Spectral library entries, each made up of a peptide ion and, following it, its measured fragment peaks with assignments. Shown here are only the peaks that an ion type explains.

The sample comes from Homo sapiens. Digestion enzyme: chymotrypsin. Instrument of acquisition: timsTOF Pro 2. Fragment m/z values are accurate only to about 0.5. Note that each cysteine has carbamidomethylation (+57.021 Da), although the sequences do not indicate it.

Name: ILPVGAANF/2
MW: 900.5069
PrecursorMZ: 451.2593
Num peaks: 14
199.2 10 a2
227.2 13 b2
307.2 9 b3-NH3
334.2 14 y3-NH3
423.2 9 b4
462.2 10 y5-NH3 or b5-H2O
479.3 10 y5
480.3 36 b5
551.4 24 b6
552.4 9 b6 isotope
622.4 25 b7
658.3 15 y7-NH3
675.4 100 y7
676.4 37 y7 isotope
Certainty: confident, 99%

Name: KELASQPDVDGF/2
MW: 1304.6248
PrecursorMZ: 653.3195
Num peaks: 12
343.3 14 a3
424.3 12 b4-H2O
425.3 13 b4-NH3
442.3 32 b4
631.3 15 y6-H2O
649.3 100 y6
650.3 12 y6 isotope
657.4 47 b6
736.4 14 b7-H2O
869.4 23 b8
968.5 24 b9
1140.6 16 b11
Certainty: confident, 99%

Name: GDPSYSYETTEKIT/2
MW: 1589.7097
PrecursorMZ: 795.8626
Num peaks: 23
357.2 7 b4
361.3 8 y3
490.3 10 y4
502.2 29 b5-H2O
520.2 23 b5
521.2 9 b5 isotope
591.4 12 y5
607.3 21 b6
679.8 12 b12++
692.4 15 y6
700.8 19 y12-H2O++
709.9 100 y12++
736.3 13 b13++
770.3 9 b7
786.9 10 prec-H2O++
821.4 16 y7
822.4 5 y7 isotope
899.3 8 b8
984.5 12 y8
985.4 7 y8 isotope
1071.5 24 y9
1072.5 19 y9 isotope
1234.5 7 y10
Certainty: confident, 99%

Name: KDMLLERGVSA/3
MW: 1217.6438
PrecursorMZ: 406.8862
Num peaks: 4
422.7 3 y8++
488.3 40 b4 or y9++
545.8 100 y10++
730.4 21 b6
Certainty: fairly confident, 95%